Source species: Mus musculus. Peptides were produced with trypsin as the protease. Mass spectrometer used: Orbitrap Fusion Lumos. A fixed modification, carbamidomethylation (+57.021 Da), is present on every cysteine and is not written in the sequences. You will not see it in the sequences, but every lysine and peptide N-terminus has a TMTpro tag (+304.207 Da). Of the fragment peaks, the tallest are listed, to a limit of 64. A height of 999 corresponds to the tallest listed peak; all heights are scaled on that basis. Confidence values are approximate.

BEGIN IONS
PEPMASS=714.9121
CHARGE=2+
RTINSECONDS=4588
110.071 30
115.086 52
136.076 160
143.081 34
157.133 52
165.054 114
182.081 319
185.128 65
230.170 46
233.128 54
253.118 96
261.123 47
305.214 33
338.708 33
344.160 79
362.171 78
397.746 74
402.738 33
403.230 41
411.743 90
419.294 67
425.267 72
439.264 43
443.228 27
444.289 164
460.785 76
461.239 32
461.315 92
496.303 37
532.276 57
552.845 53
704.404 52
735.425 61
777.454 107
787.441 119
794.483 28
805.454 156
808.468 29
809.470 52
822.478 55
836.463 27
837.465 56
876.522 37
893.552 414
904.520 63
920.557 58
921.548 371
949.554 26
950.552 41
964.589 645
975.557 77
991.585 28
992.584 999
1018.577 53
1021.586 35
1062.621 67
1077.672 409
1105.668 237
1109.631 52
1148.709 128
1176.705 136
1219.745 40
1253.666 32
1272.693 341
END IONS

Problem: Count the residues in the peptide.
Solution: The peptide is 10 residues long.

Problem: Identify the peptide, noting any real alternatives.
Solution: RPYTVAIAAY
Estimated confidence: confident

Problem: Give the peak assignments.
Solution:
imm Y 136.076
y1+ 182.081
y2+ 253.118
cleaved tag 305.214
int PYT-H2O 344.160
int PYT 362.171
int PYTV 461.239
b1+ 461.315
int PYTVA 532.276
b3-NH3+ 704.404
a4+ 794.483
b4-NH3+ 805.454
b4+ 822.478
a5+ 893.552
b5-NH3+ 904.520
b5+ 921.548
a6+ 964.589
b6-NH3+ 975.557
b6+ 992.584
a7+ 1077.672
b7+ 1105.668
a8+ 1148.709
b8+ 1176.705

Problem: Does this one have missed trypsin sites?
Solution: There are none.